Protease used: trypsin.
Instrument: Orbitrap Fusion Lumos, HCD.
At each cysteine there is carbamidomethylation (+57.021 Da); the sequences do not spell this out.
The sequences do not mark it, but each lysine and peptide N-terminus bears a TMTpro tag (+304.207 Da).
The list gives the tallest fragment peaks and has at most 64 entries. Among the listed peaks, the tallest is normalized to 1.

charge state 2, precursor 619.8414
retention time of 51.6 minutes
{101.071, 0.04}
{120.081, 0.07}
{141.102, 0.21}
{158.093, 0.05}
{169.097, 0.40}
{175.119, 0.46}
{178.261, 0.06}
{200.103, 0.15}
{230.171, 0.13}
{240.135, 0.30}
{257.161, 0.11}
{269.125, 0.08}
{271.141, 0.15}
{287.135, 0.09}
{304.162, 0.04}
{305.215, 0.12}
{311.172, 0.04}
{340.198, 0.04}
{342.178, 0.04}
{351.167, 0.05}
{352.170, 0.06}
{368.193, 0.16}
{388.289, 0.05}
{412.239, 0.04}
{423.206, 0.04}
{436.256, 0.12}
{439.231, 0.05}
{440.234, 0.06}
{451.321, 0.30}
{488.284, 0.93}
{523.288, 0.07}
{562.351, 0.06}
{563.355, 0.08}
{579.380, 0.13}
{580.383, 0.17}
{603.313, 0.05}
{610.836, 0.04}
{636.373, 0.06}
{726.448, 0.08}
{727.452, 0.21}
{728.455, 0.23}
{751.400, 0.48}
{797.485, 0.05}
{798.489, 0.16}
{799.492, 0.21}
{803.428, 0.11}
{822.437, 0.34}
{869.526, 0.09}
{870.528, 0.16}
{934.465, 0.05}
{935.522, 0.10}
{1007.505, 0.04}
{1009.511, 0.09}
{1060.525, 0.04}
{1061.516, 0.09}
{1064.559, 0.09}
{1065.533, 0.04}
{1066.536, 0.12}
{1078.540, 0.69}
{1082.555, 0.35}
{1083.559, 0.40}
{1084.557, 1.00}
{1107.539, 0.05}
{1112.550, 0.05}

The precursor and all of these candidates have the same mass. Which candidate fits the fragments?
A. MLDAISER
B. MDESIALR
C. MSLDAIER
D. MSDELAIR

Answer: C
Counting the matched b and y ions gives 6 for A, 4 for B, 12 for C and 5 for D.

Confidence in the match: 0.99
Assigned peaks: [(488.284, "y4+"), (751.400, "b4+"), (175.119, "y1+"), (822.437, "b5+"), (436.256, "b1+"), (305.215, "tag ion"), (803.428, "y7+"), (935.522, "b6+"), (287.135, "y2-NH3+"), (1064.559, "b7+"), (523.288, "b2+"), (636.373, "b3+"), (158.093, "y1-NH3+"), (603.313, "y5+"), (304.162, "y2+"), (610.836, "parent-H2O++")]